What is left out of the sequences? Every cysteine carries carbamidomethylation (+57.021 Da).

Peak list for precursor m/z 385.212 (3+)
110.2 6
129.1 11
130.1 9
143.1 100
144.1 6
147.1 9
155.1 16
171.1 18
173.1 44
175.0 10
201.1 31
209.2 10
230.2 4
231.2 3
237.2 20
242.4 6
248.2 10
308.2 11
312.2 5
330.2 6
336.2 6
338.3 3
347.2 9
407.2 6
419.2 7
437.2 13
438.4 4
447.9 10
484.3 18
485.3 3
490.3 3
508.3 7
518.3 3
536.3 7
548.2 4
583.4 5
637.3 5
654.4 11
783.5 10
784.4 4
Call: GLAEEAVHVTK (prob. 0.99)
Mods: none | Chemical formula: C50H84N14O17 | Share of listed intensity explained: 51% | Backbone bonds with an ion: 8 of 10 | Neutral mass: 1152.614 Da | Order not shown by the fragments: G1-L2, A3-E4
Ions assigned: H immonium at 110.2; y1-18 at 129.1; a2 at 143.1; y1 at 147.1; b2 at 171.1; y2-18 at 230.2; y2 at 248.2; y3-17 at 330.2; y3 at 347.2; y8-18^2 at 447.9; y4 at 484.3; y4 M+1 at 485.3; y5 at 583.4; y6-17 at 637.3; y6 at 654.4; y7 at 783.5; y7 M+1 at 784.4

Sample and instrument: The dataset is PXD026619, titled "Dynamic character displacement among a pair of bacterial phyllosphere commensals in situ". Species listed for the study: Rhizobium sp. Leaf68 and Sphingomonas sp. Leaf257. Enzyme used for proteolysis: trypsin. How were the spectra acquired? On Orbitrap Fusion, using HCD. Expect fragment mass errors of up to 0.5 m/z.